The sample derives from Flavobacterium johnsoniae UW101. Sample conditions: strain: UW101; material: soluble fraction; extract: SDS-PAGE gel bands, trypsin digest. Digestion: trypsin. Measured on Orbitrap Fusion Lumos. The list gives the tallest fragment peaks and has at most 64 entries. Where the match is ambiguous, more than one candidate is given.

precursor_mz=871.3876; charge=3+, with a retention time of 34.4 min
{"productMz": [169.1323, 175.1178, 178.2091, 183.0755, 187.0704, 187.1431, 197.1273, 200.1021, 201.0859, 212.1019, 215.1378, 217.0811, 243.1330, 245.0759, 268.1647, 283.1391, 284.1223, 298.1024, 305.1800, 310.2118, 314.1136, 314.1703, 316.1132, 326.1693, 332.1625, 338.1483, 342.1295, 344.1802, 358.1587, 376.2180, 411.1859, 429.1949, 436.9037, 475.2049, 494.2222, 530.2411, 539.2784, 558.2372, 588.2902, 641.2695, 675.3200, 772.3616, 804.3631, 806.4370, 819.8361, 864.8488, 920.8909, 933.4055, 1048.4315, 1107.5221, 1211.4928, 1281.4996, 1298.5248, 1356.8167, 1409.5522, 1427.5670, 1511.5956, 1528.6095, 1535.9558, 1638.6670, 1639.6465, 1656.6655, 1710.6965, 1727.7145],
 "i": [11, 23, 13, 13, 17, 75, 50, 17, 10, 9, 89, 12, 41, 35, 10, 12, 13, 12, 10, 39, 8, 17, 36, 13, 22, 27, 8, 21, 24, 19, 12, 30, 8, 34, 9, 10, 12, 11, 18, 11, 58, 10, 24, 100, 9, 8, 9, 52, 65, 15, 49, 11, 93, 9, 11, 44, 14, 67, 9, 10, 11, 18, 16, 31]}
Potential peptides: {"ITLEADEIAQTESYDEESLHM(diox)R": 0.90}
Theoretical neutral mass: 2611.1596 Da; Matched intensity: 78%; Cleavages seen: 16 of 21; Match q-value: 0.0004; Organism: Flavobacterium johnsoniae; Residues the ladder does not order: I1-T2, L3-E7
Assignments:
175.1178 y_1 +R
338.1483 y_2 +M(diox)
475.2049 y_3 +H
588.2902 y_4 +L
675.3200 y_5 +S
804.3631 y_6 +E
933.4055 y_7 +E
1048.4315 y_8 +D
1211.4928 y_9 +Y
1298.5248 y_10 +S
1427.5670 y_11 +E
1528.6095 y_12 +T
1656.6655 y_13 +Q
1727.7145 y_14 +A
920.8909 y_15 2+ +I
215.1378 b_2 +IT
772.3616 b_7
1281.4996 y_10-NH3
1409.5522 y_11-H2O
1511.5956 y_12-NH3
1638.6670 y_13-H2O
1639.6465 y_13-NH3
819.8361 y_13-H2O 2+
1710.6965 y_14-NH3
197.1273 b_2-H2O
310.2118 b_3-H2O
187.1431 a_2
183.0755 int EA-H2O
187.0704 int AD
200.1021 int AQ
201.0859 int EA
217.0811 int ES
243.1330 int LE
245.0759 int DE
298.1024 int EAD-H2O
314.1703 int LEA
316.1132 int EAD
326.1693 int TLE-H2O
344.1802 int TLE
358.1587 int DEI
429.1949 int LEAD